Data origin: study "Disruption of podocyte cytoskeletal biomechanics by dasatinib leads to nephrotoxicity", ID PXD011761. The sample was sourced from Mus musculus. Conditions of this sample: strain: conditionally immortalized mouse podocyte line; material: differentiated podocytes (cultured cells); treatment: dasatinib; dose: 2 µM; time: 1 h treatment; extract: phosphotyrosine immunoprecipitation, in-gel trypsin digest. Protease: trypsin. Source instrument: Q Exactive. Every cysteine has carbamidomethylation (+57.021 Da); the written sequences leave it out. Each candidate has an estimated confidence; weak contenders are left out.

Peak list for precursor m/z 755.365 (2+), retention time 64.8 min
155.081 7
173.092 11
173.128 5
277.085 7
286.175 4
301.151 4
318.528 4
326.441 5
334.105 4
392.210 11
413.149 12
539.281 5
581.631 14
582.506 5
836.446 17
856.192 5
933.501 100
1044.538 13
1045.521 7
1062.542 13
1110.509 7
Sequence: ATAGM(+15.99)EPPSLFGSTK
Conf.: confident
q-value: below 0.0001 | Species: Mus musculus | Order not fixed by the main ion series: A1-T2, A3-G4, P8-L10, G12-K15
Peak labels:
| m/z | ion |
|---|---|
| 392.21 | y4 |
| 539.28 | y5 |
| 836.45 | y8 |
| 933.50 | y9 |
| 1062.54 | y10 |
| 173.09 | b2 |
| 301.15 | b4 |
| 1044.54 | y10-18 |
| 1045.52 | y10-17 |
| 155.08 | b2-18 |
| 277.09 | int M(+15.99)E |
| 334.11 | int GM(+15.99)E |